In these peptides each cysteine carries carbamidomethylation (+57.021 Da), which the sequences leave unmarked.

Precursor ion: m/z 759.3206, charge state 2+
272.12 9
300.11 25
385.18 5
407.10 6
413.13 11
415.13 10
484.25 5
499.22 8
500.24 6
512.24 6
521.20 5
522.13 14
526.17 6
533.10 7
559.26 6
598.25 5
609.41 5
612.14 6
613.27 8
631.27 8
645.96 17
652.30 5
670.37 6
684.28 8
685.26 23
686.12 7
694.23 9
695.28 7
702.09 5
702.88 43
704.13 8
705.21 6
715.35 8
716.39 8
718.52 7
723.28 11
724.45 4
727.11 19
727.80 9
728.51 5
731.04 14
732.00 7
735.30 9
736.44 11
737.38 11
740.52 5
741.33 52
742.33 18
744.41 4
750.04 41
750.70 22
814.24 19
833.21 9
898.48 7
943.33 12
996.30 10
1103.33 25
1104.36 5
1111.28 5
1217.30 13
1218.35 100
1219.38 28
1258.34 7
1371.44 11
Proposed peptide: IWDCEEYN(+0.98)M(+15.99)IK
Confidence in the match: confident
PTMs: deamidation on N8 and oxidation on M9
Chemical formula: C66H96N14O23S2
Error: +3.4 ppm
Explained intensity: 50%
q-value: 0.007
Neutral mass: 1516.627 Da
Matched peaks:
1218.35 → y9+
702.88 → y10++
750.04 → p-H2O++
1219.38 → y9+ 13C
1103.33 → y8+
300.11 → b2+
685.26 → y5+
814.24 → y6+
522.13 → y4+
943.33 → y7+
1371.44 → b10+
996.30 → b7+
415.13 → b3+
833.21 → b6+
272.12 → a2+
704.13 → b5+
1258.34 → b9+
407.10 → y3+
1104.36 → y8+ 13C
1111.28 → b8+

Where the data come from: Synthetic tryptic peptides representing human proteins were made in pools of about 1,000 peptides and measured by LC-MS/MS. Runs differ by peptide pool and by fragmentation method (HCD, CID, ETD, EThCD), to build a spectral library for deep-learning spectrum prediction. Experimental condition: run type: standard; material: synthetic tryptic peptide pool. MS2 spectra: CID, acquired on Orbitrap Fusion ETD. Fragment masses are of low resolution, good to about 0.5 m/z. Sample: chemically synthesised peptides.